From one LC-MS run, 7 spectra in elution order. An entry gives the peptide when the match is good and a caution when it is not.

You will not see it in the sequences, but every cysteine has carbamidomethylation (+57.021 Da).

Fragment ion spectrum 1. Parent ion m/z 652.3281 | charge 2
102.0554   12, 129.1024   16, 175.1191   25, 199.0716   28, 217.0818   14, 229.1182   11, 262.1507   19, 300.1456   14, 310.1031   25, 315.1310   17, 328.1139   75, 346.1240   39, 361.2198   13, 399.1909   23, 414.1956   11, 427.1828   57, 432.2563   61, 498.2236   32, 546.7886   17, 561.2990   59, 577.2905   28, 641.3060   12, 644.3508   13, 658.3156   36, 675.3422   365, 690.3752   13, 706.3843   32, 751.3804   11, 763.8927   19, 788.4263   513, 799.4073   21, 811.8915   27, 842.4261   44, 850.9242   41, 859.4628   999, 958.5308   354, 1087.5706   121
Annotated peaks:
ion	m/z
a1	102.06
y1-H2O	129.10
b4-H2O	498.22
y6	788.43
Peptide call: EEKERVEQEK 35%; or NSNISINSGLER 15%
Another sequence also explains some of the peaks.
Measured neutral mass: 1302.642 Da

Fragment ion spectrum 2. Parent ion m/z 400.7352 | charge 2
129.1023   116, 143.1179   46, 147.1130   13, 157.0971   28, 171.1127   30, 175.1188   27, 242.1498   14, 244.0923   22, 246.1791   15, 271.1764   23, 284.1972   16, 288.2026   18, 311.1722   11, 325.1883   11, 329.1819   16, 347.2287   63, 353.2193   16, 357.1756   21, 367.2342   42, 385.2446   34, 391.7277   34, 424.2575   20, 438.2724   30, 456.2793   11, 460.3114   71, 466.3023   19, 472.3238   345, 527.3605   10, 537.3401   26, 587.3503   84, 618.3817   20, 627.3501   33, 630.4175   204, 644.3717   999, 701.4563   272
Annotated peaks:
ion	m/z
a2	129.10
b2	157.10
y1	175.12
int. GDA	244.09
y2-NH3	271.18
y2	288.20
int. GDAL	357.18
precursor-H2O²⁺	391.73
y4	472.32
y5	587.35
y6-NH3	627.35
y6	644.37
Peptide call: GVGDALLR 90%
Protein: Uncharacterized protein (PPAR00522_LOCUS8147, A0A6U0UXS4)
Measured neutral mass: 799.456 Da
Stretches of unproven order: G1-V2, A5-L6
Probable second peptide in the scan: VAGILTVK [z=2] - y1 147.11, b2 171.11, y2 246.18, y3 347.23, y4 460.31, y6 630.42, y7 701.46

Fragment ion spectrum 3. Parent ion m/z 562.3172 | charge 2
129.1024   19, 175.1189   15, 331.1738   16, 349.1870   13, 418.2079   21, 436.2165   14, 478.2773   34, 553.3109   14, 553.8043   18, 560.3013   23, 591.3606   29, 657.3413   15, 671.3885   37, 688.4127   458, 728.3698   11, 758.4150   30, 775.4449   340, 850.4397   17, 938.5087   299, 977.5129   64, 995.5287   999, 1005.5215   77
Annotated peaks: -
Peptide call: unassigned
Measured neutral mass: 1122.620 Da

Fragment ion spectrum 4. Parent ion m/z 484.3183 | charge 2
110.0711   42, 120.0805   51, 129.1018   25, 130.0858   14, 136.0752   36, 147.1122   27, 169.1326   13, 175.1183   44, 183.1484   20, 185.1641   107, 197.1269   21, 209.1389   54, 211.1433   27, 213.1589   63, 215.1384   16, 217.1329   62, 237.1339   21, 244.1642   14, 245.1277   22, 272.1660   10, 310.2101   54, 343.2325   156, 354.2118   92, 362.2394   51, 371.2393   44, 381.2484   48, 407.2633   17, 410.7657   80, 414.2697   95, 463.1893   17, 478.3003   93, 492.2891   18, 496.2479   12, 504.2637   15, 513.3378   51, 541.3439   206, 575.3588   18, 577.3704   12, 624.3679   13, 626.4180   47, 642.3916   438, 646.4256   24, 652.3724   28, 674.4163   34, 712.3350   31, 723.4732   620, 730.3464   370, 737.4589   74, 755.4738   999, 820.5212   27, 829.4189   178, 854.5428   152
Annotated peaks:
ion	m/z
int. PV-CO	169.13
y1	175.12
int. LP-CO	183.15
a2	185.16
int. PV	197.13
int. LP	211.14
b2	213.16
int. LT	215.14
int. LPV	310.21
y3-NH3	354.21
y3	371.24
y5	541.34
y6	642.39
y7-H2O	737.46
y7	755.47
y8	854.54
Peptide call: IVLTGLPVR 98%
Measured neutral mass: 966.622 Da
Stretches of unproven order: G5-L6, P7-V8

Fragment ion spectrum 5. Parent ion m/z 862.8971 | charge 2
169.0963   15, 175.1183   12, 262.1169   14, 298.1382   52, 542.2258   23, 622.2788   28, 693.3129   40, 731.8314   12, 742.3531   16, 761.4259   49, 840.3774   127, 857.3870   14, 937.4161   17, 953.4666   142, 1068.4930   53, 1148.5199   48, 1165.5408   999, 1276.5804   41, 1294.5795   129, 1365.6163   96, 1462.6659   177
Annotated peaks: -
Peptide call: no reliable match
Measured neutral mass: 1723.780 Da

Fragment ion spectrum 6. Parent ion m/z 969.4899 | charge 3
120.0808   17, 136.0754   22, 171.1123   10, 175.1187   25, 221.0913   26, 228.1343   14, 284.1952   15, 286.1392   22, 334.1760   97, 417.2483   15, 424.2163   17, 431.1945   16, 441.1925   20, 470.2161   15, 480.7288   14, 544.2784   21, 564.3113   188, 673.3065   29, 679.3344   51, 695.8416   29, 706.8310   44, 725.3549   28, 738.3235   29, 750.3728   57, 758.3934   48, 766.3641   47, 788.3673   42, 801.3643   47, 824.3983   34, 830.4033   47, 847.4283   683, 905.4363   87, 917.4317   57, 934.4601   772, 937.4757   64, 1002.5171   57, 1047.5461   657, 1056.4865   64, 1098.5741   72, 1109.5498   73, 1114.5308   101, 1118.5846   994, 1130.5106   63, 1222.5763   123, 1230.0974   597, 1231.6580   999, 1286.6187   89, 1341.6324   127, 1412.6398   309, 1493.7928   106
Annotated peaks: -
Peptide call: no peptide assigned
Measured neutral mass: 2905.448 Da

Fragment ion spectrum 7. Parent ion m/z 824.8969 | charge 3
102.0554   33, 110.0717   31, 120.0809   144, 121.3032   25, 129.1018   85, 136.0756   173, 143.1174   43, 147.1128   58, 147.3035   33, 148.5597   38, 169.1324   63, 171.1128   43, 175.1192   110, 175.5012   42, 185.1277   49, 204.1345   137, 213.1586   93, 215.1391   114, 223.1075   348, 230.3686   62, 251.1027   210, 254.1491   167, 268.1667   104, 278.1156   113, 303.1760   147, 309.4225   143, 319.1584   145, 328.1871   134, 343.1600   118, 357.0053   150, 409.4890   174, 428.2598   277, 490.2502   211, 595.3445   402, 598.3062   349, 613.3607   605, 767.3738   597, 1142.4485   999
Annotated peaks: -
Peptide call: unidentified
Measured neutral mass: 2471.669 Da

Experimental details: Biological source: Polytomella sp. SAG 198.80. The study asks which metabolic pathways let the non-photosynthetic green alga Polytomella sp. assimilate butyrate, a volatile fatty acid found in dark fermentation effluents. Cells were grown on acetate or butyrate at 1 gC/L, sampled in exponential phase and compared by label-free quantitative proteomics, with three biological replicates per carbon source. Total cell proteins stacked in 12% SDS-PAGE, in-gel trypsin digestion; nanoLC-MS/MS on Ultimate 3000 RSLCnano with C18 column (80 min gradient) and Q Exactive HF; label-free MS1 quantification. The enzyme used for digestion was trypsin. Tandem mass spectra were obtained on Q Exactive HF.